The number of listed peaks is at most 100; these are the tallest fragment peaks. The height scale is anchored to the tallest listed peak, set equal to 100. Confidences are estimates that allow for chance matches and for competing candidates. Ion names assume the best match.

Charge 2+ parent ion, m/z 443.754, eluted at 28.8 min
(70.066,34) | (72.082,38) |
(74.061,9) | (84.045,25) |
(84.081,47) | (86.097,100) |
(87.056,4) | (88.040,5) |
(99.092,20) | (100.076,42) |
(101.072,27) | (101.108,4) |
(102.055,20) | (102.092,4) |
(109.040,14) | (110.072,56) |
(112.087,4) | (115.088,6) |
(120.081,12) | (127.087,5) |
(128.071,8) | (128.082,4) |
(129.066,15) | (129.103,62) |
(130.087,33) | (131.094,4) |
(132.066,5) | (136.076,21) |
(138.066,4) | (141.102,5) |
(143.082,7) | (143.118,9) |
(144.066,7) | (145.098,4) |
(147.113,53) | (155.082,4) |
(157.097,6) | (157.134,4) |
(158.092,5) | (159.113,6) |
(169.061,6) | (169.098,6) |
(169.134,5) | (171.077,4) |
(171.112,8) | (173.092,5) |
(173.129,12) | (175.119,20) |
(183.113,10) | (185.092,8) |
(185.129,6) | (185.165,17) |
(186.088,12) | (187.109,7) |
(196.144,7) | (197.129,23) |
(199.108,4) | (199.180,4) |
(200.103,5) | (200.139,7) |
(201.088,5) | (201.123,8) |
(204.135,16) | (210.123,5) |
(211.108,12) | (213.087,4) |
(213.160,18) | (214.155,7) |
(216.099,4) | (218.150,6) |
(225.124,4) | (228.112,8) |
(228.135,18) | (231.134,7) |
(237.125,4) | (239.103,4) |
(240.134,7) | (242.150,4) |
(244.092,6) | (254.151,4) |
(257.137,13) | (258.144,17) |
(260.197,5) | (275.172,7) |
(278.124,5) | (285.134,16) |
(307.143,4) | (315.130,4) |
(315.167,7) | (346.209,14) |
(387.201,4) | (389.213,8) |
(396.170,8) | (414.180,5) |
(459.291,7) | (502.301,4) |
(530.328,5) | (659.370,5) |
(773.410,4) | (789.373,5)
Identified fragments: {"84.045": "immonium E-18", "84.081": "immonium K-17", "86.097": "immonium L/I", "87.056": "immonium N", "101.072": "immonium Q", "101.108": "immonium K", "102.055": "immonium E", "129.103": "y(1)-18", "130.087": "y(1)-17", "147.113": "y(1)", "200.139": "a(2)", "210.123": "b(2)-18", "211.108": "b(2)-17", "228.135": "b(2)", "258.144": "y(2)-17", "275.172": "y(2)", "315.130": "NEA internal", "346.209": "y(3)", "459.291": "y(4)", "530.328": "y(5)", "659.370": "y(6)", "773.410": "y(7)"}
Best match: LNEAIAQK (secure)
Modifications: none; Molecular formula: C38H67N11O13; Theoretical neutral mass: 885.4920 Da; From protein: Golgin subfamily A conserved domain-containing protein (golg-2, Q19989); Taxon: Caenorhabditis elegans; Measured neutral mass: 885.493 Da; Order taken from the database: none

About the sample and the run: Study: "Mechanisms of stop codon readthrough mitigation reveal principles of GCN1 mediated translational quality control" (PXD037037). Organisms in this study: Caenorhabditis elegans and Homo sapiens. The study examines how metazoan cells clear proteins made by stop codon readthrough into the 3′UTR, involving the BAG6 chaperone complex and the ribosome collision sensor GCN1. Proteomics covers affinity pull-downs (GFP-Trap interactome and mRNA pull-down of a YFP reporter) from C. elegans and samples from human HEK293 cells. The enzyme used for digestion was trypsin. Mass spectrometer: Q Exactive HF. Fragmentation method: HCD.